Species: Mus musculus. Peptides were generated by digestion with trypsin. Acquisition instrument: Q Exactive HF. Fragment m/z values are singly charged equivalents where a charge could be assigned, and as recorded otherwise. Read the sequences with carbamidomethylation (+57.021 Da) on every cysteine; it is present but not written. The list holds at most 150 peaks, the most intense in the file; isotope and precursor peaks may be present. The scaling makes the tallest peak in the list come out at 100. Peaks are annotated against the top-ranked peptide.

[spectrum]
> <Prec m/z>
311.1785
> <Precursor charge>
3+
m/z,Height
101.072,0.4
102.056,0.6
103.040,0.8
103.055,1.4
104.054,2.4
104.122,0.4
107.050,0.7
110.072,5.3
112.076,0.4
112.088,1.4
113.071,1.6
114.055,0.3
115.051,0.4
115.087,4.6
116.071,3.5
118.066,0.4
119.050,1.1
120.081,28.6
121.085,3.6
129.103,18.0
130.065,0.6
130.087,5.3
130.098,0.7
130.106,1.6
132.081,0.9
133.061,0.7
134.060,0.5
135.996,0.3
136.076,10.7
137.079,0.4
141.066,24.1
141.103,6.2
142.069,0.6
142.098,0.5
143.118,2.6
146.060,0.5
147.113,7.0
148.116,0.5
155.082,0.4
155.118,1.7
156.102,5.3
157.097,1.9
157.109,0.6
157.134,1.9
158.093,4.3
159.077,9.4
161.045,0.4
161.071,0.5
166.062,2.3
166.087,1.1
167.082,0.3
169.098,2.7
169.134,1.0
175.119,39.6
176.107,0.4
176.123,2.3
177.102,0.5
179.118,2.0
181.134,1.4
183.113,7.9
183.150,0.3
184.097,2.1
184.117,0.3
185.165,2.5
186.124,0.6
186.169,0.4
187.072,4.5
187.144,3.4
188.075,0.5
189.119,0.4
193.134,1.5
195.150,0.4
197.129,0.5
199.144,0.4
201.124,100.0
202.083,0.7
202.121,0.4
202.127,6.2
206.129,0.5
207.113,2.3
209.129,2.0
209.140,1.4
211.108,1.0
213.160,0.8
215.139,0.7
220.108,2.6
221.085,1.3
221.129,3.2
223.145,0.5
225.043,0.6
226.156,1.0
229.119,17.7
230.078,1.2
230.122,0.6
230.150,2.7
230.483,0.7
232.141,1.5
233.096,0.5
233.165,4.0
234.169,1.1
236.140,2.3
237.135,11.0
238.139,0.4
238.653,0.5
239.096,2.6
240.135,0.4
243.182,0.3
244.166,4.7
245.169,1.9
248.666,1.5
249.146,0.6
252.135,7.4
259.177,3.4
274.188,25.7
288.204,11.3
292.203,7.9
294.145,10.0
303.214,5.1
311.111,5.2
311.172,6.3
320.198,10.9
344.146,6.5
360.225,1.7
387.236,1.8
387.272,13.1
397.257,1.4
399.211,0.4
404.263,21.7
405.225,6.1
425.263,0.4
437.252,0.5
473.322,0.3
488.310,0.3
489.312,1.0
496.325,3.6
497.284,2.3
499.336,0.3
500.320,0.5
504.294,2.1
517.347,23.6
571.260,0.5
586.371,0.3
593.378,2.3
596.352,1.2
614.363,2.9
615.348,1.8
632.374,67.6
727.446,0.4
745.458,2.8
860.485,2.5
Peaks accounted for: y1 = 175.119 | y2 = 303.214 | y3 = 404.263 | y4 = 517.347 | y4^2 = 259.177 | y5 = 632.374 | y6 = 745.458 | y7 = 860.485 | b2 = 187.072 | y1-H2O = 157.109 | y1-NH3 = 158.093 | y3-NH3 = 387.236 | y4-H2O = 499.336 | y4-NH3 = 500.320 | y5-H2O = 614.363 | y5-NH3 = 615.348 | y6-H2O = 727.446 | a2 = 159.077 | int(DID) = 344.146 | imm R-NH3 = 112.088 | y1 M+1 = 176.123 | b2 M+1 = 188.075
Top hit: ADIDLTKR
How sure: 98%
Modifications: none
Theoretical neutral mass: 930.5134 Da
Matched intensity: 29%
Backbone bonds with an ion: 7 of 7